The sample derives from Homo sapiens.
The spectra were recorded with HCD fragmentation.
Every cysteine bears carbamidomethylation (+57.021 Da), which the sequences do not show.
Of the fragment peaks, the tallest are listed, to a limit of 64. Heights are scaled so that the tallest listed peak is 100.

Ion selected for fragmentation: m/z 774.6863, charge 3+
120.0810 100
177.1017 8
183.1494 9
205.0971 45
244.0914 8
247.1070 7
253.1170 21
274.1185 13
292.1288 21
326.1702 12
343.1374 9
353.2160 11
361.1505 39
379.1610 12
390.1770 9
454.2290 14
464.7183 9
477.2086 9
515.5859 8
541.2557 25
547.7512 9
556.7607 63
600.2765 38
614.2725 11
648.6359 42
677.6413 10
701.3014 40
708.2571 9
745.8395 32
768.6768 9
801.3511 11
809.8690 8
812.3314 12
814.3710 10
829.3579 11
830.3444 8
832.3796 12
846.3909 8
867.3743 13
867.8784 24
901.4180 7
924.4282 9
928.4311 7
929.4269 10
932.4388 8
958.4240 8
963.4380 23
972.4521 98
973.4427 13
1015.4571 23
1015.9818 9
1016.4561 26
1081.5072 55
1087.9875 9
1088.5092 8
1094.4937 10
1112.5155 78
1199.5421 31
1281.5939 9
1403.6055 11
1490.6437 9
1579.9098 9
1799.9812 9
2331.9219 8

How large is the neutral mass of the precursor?
Neutral mass = 3 × (m/z − 1.00728) = 2321.037 Da.

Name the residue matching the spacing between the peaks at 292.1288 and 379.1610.
The step is 87.0322; serine (S) has residue mass 87.0320 and matches it.

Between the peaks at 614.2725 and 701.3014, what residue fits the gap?
The peaks are 87.0289 apart, matching serine (S) with residue mass 87.0320.

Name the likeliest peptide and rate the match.
FGSSPLDQSGFSPSVQSHSHSF 99%

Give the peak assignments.
120.08 = Imm-F, 177.10 = a2, 205.10 = b2, 244.09 = internal DQ, 253.12 = y2, 274.12 = b3-H2O, 292.13 = b3, 326.17 = internal PLD, 361.15 = b4-H2O, 379.16 = b4, 390.18 = y3, 454.23 = internal PLDQ, 464.72 = y8^2, 477.21 = y4, 547.75 = y10-H2O^2, 556.76 = y10^2, 600.28 = y11^2, 614.27 = y5, 677.64 = y19^3, 701.30 = y6, 745.84 = y14^2, 768.68 = prec-H2O^3, 801.35 = y15-NH3^2, 809.87 = y15^2, 812.33 = y7-NH3, 814.37 = b8-H2O, 829.36 = y7, 832.38 = b8, 867.37 = y16^2, 867.88 = y16^2 13C, 901.42 = b9-H2O, 928.43 = y8, 958.42 = b10-H2O, 963.44 = y18-H2O^2, 972.45 = y18^2, 1015.46 = y9, 1016.46 = y9 13C, 1087.99 = y21^2, 1094.49 = y10-H2O, 1112.52 = y10, 1199.54 = y11, 1490.64 = y14